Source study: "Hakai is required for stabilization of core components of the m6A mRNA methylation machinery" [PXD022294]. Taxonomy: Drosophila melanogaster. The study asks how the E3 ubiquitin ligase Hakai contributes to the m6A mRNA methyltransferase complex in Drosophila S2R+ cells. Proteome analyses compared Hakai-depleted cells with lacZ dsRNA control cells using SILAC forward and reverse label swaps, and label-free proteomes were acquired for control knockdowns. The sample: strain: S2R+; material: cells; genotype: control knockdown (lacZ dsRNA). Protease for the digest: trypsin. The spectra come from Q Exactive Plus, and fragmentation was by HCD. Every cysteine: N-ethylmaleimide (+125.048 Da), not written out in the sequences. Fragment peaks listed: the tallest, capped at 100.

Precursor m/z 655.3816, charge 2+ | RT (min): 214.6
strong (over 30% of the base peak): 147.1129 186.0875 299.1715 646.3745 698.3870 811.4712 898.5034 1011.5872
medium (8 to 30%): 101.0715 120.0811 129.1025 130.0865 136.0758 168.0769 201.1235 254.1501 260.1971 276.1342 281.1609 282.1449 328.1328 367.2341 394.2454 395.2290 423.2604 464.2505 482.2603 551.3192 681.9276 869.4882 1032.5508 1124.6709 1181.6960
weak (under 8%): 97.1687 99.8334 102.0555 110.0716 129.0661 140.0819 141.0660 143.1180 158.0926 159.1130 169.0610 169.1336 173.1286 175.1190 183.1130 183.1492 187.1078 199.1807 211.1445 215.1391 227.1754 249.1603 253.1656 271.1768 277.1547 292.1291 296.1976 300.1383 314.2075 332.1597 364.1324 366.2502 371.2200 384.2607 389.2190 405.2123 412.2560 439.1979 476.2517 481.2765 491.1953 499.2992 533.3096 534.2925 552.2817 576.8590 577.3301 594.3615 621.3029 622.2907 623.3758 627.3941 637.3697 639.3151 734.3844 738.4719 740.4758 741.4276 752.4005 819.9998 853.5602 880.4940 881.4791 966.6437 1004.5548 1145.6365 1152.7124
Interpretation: QGLLSLFQYLK, 0.99
PTMs: none | Chemical formula: C63H100N14O16 | Monoisotopic mass: 1308.7442 Da | Error: +3.4 ppm | Bond coverage: 10 of 10 | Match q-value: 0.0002 | Observed mass: 1308.749 Da
Marked peaks:
| m/z | ion |
|---|---|
| 646.3745 | prec-H2O++ |
| 898.5034 | y7 |
| 299.1715 | b3 |
| 1011.5872 | y8 |
| 698.3870 | y5 |
| 811.4712 | y6 |
| 147.1129 | y1 |
| 186.0875 | b2 |
| 120.0811 | immonium F |
| 136.0758 | immonium Y |
| 423.2604 | y3 |
| 282.1449 | b3-NH3 |
| 168.0769 | b2-H2O |
| 101.0715 | a1 |
| 260.1971 | y2 |
| 129.1025 | y1-H2O |
| 551.3192 | y4 |
| 281.1609 | b3-H2O |
| 1124.6709 | y9 |
| 130.0865 | y1-NH3 |
| 869.4882 | b8-H2O |
| 276.1342 | internal FQ |
| 1032.5508 | b9-H2O |
| 395.2290 | b4-NH3 |
| 1181.6960 | y10 |
| 201.1235 | internal LS |
| 482.2603 | b5-NH3 |
| 394.2454 | b4-H2O |
| 183.1130 | internal LS-H2O |
| 439.1979 | internal FQY |
| 199.1807 | internal LL-CO |
| 158.0926 | a2 |
| 169.0610 | b2-NH3 |
| 271.1768 | a3 |
| 173.1286 | internal LS-CO |
| 476.2517 | internal SLFQ |
| 481.2765 | b5-H2O |
| 552.2817 | internal LFQY |
| 594.3615 | b6-H2O |
| 533.3096 | y4-H2O |
| 741.4276 | b7-H2O |
| 249.1603 | internal YL-CO |
| 1145.6365 | b10-H2O |
| 389.2190 | internal LFQ |
| 296.1976 | internal LLS-H2O |
| 412.2560 | b4 |
| 534.2925 | y4-NH3 |
| 880.4940 | y7-H2O |
| 881.4791 | y7-NH3 |
| 277.1547 | internal YL |
| 384.2607 | a4 |
| 405.2123 | internal QYL |
| 227.1754 | internal LL |
| 292.1291 | internal QY |
| 314.2075 | internal LLS |